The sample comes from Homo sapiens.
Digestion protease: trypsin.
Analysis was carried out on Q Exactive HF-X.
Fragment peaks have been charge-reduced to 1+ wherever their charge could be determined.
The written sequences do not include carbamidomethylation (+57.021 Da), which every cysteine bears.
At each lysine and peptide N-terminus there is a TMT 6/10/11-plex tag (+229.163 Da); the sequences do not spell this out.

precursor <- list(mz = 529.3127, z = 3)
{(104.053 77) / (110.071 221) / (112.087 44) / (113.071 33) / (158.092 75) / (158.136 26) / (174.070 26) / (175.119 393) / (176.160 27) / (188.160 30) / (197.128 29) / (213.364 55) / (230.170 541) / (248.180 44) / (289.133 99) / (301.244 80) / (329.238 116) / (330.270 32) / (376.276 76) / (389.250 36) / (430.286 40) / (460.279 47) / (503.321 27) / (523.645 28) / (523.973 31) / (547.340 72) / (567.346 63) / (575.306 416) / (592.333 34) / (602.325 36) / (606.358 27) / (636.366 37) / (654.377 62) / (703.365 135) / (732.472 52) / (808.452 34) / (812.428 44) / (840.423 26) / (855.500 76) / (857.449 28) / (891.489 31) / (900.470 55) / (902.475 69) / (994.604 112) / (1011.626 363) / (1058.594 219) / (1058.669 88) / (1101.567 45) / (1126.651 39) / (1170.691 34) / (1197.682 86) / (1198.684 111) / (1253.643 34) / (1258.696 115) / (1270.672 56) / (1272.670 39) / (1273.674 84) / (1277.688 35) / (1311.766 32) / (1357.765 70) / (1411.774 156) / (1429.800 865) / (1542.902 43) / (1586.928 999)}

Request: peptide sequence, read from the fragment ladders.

The precursor ion (m/z 529.3127, charge 3+) has a neutral mass of 1584.916 Da.

y series, read from the C-terminus, beginning at water plus a proton (19.018):
y1 175.119: +156.101 = R
y3 389.250: +214.131 = perhaps L/I + T (order unknown)
y? 1011.626: +622.376 = residues left unassigned
y? 1126.651: +115.025 = D
Last y ion to MH+: 459.27 = perhaps E + T, or M + V, after taking off the terminal +229.16 (order unknown)

The b series goes from the N-terminus, and its starting value is a proton (1.007):
b1 329.238: +328.231 = V with the terminal +229.16
b2 460.279: +131.041 = M
b3 575.306: +115.027 = D
b4 703.365: +128.059 = Q
b5 840.423: +137.058 = H
b6 1197.682: +357.259 = K(+229.16)
From the end of the b ladder to the whole peptide (MH+, less water): 370.23 = residues left unassigned

Partial sequence: VMDQHK(214.131 Da)R.

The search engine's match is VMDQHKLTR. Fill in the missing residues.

- LT: calculated 214.132, observed 214.131
The whole peptide comes to 1584.918 Da, against 1584.916 measured.

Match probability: 0.99
Peaks accounted for: 175.119 y1; 389.250 y3; 1011.626 y6; 1126.651 y7; 329.238 b1; 460.279 b2; 575.306 b3; 703.365 b4; 840.423 b5; 1197.682 b6; 158.092 y1-NH3; 994.604 y6-NH3; 301.244 a1; 812.428 a5; 104.053 imm(M); 110.071 imm(H); 112.087 imm(R-NH3); 230.170 intact tag; 1198.684 b6+i